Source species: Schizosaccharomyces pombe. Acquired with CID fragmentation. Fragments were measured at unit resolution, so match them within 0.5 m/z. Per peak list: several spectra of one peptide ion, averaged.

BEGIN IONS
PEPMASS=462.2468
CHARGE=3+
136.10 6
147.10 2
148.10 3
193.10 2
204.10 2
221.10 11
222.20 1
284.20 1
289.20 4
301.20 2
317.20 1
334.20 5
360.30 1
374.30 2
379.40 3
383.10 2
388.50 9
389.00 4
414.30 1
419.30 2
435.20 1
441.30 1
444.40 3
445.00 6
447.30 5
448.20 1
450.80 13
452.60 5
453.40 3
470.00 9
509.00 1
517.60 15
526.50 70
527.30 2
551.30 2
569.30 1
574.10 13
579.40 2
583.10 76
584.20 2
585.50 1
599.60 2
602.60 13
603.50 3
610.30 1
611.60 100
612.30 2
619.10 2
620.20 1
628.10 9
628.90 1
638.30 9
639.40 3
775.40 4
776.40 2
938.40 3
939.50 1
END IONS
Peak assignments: 551.30 [y5], 638.30 [y6 +S], 775.40 [y7 +H], 388.50 [y7^2], 938.40 [y8 +Y], 470.00 [y8^2], 526.50 [y9^2 +I], 583.10 [y10^2 +I], 611.60 [y11^2 +G], 221.10 [b2 +YG], 334.20 [b3 +I], 374.30 [b6^2 +IYH], 379.40 [y7-H2O^2], 574.10 [y10-H2O^2], 602.60 [y11-H2O^2], 193.10 [a2], 419.30 [a4], 517.60 [y9-H2O^2 or y9-NH3^2], 639.40 [y6+i], 776.40 [y7+i], 939.50 [y8+i]
Leading candidate: YGIIYHSSFIGK, almost certain
Calculated monoisotopic mass: 1383.7187 Da | Bond coverage: 7 of 11 | From protein: Nucleolar protein 56 (nop56, O94514) | Residues: 351-362 | Order not fixed by the main ion series: S8-K12